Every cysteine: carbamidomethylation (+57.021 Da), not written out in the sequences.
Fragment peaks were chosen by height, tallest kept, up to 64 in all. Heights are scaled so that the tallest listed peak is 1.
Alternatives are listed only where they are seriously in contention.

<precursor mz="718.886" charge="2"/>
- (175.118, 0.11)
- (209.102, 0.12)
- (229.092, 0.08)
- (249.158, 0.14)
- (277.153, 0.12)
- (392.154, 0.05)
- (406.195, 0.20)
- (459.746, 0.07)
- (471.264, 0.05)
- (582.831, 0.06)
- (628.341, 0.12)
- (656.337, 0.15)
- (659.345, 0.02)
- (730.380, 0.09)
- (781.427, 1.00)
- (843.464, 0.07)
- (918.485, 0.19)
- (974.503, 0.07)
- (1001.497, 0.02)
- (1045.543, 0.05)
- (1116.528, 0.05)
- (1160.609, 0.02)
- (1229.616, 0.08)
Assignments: 175.118 y1+ +R, 471.264 y4+ +PQA, 781.427 y7+ +PVN, 918.485 y8+ +H, 459.746 y8++, 1160.609 y10+ +EL, 277.153 b2+ +YI, 406.195 b3+ +E, 656.337 b5+ +LH, 628.341 y11-H2O++, 1045.543 b9-H2O+, 249.158 a2+
Proposed sequence: YIELHPVNPQAR
Assignment confidence: 0.99
Not ruled out: none
Mods: none | Calculated mass: 1435.7572 Da | Share of listed intensity explained: 75% | Bond coverage: 6 of 11 | Measured neutral mass: 1435.757 Da | Residues the ladder does not order: Y1-I2, P6-N8, P9-A11

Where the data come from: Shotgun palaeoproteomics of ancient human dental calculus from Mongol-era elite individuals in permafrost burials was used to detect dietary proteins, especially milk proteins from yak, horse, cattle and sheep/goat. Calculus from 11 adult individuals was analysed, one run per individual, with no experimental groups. Conditions of this sample: organism: Homo sapiens; material: dental calculus (archaeological); extract: SP3 protein extraction, trypsin digest. Cleaved with trypsin.